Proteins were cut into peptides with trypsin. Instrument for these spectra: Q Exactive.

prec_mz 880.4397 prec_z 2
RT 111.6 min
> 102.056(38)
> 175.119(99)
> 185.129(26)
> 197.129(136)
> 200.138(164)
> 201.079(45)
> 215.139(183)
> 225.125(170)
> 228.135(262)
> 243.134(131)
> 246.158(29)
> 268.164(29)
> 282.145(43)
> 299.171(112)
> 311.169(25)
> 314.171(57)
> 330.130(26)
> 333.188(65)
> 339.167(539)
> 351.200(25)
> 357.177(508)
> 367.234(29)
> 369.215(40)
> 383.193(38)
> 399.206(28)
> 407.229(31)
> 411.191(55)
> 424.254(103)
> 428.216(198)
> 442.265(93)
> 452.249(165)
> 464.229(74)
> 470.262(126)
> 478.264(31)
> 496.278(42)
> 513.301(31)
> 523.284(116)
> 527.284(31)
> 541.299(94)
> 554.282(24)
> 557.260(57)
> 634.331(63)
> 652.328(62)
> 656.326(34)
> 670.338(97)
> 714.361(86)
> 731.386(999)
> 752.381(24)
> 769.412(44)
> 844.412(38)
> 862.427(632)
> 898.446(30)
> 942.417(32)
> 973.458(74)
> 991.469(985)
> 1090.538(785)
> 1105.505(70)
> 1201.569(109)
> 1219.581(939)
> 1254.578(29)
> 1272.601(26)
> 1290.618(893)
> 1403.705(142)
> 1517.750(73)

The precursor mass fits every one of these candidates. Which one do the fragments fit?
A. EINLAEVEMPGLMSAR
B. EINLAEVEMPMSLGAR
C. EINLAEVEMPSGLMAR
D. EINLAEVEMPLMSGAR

EINLAEVEMPGLMSAR, choice A.

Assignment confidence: 99%
Ions assigned:
  175.12 y1 +R
  246.16 y2 +A
  333.19 y3 +S
  464.23 y4 +M
  634.33 y6 +GL
  731.39 y7 +P
  862.43 y8 +M
  991.47 y9 +E
  1090.54 y10 +V
  1219.58 y11 +E
  1290.62 y12 +A
  1403.71 y13 +L
  1517.75 y14 +N
  243.13 b2 +EI
  357.18 b3 +N
  470.26 b4 +L
  541.30 b5 +A
  670.34 b6 +E
  769.41 b7 +V
  898.45 b8 +E
  714.36 y7-NH3
  844.41 y8-H2O
  973.46 y9-H2O
  1201.57 y11-H2O
  1272.60 y12-H2O
  225.13 b2-H2O
  339.17 b3-H2O
  452.25 b4-H2O
  523.28 b5-H2O
  652.33 b6-H2O
  752.38 b7-NH3
  102.06 a1
  215.14 a2
  442.27 a4
  513.30 a5
  185.13 internal LA
  200.14 internal IN-CO
  228.14 internal IN
  268.16 internal PGL
  299.17 internal NLA
  314.17 internal LAE
  399.21 internal MPGL
  428.22 internal NLAE